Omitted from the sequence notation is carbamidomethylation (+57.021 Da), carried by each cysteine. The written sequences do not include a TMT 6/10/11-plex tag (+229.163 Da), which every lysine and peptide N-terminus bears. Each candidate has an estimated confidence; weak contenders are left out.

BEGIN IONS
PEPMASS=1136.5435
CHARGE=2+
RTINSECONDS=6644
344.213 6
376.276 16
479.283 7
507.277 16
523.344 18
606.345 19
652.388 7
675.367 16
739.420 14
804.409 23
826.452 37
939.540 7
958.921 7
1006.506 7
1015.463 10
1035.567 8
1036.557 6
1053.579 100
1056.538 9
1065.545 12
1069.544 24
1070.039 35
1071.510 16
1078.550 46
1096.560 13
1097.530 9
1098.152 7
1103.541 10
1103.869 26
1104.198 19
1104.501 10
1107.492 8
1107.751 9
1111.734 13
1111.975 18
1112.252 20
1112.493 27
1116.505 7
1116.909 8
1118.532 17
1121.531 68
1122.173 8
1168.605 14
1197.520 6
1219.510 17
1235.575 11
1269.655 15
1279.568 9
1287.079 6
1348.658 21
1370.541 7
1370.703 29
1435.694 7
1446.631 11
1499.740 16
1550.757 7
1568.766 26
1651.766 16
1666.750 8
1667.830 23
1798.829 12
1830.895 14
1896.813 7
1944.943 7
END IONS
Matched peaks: 376.276 y1 | 523.344 y2 | 652.388 y3 | 739.420 y4 | 826.452 y5 | 939.540 y6 | 1053.579 y7 | 1168.605 y8 | 1269.655 y9 | 1370.703 y10 | 1499.740 y11 | 1666.750 y12 | 344.213 b1 | 507.277 b2 | 606.345 b3 | 1219.510 b8 | 1446.631 b10 | 1896.813 b14 | 1035.567 y7-H2O | 1036.557 y7-NH3 | 1568.766 y12-H3PO4 | 1667.830 y13-H3PO4 | 1830.895 y14-H3PO4 | 675.367 b4-H3PO4 | 804.409 b5-H3PO4 | 1006.506 b7-H3PO4 | 1121.531 b8-H3PO4 | 1235.575 b9-H3PO4 | 1348.658 b10-H3PO4 | 1435.694 b11-H3PO4 | 1651.766 b13-H3PO4 | 1798.829 b14-H3PO4 | 479.283 a2
Potential peptides:
  NYVS(+79.97)ETTDNISSEFK: 99%
Precursor error: +0.5 ppm
Matched intensity: 59%
Bond coverage: 14 of 14
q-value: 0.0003
Observed mass: 2271.072 Da
Residues whose order the peaks leave open: none

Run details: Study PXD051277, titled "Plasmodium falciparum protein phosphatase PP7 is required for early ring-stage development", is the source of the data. Organism: Plasmodium falciparum 3D7. Experimental condition: strain: 3D7 DiCre PP7-HA:loxP; material: schizonts (saponin-lysed parasite pellet); medium: RPMI 1640 with Albumax II in human erythrocytes; extract: SMOAC phosphopeptide enrichment, basic reversed-phase fractionation; tmt channels: vehicle (DMSO) vs rapamycin-induced PP7 disruption, 5 each; fraction: fraction 4. Protein cleavage by trypsin. Setup: Orbitrap Eclipse, CID.